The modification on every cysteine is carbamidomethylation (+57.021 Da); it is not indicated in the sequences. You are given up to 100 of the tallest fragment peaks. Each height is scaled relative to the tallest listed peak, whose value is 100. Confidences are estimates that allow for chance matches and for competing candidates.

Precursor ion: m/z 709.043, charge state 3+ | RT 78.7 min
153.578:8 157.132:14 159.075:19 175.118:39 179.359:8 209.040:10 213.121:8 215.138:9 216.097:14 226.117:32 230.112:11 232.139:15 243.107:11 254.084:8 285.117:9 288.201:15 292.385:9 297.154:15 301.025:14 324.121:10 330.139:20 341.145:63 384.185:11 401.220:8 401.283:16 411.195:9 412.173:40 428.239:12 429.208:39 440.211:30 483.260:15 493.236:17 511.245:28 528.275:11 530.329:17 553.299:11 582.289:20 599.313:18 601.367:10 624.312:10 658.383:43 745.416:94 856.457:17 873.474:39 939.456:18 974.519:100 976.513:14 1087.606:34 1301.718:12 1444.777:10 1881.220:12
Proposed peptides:
1) SAGNVVAPQDVITQSGAEILR | high, 99%
Calculated monoisotopic mass: 2124.1175 Da
Share of listed intensity explained: 77%
Protein's organism: Nitrospira moscoviensis
Order not shown by the fragments: S1-A2, P8-Q9
Fragment matches: b2 159.075, y1 175.118, internal-IT 215.138, b3 216.097, internal-PQ 226.117, internal-TQ 230.112, internal-AGN 243.107, y2 288.201, internal-APQ 297.154, b4 330.139, internal-PQD 341.145, y3 401.283, b5-H2O 411.195, y8-H2O++ 428.239, b5 429.208, internal-PQDV 440.211, b6-NH3 511.245, b6 528.275, y4 530.329, internal-PQDVI 553.299, b7-NH3 582.289, b7 599.313, y5 601.367, y6 658.383, y7 745.416, y8-NH3 856.457, y8 873.474, b10 939.456, y9 974.519, y10 1087.606, y12 1301.718

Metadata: Sample from Nitrospira moscoviensis. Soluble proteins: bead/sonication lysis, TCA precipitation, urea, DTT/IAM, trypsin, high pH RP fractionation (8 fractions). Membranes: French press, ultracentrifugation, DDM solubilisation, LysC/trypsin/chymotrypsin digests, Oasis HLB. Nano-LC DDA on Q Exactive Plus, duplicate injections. Conditions of this sample: run type: fraction series; strain: M-1; genome: NZ_CP011801.1; material: cells; medium: NOB mineral salts medium with nitrite; setting: membrane bioreactor, steady state; extract: soluble protein fraction, high pH reversed-phase fractionated; fraction: high pH fraction 5. Peptides were generated by digestion with trypsin.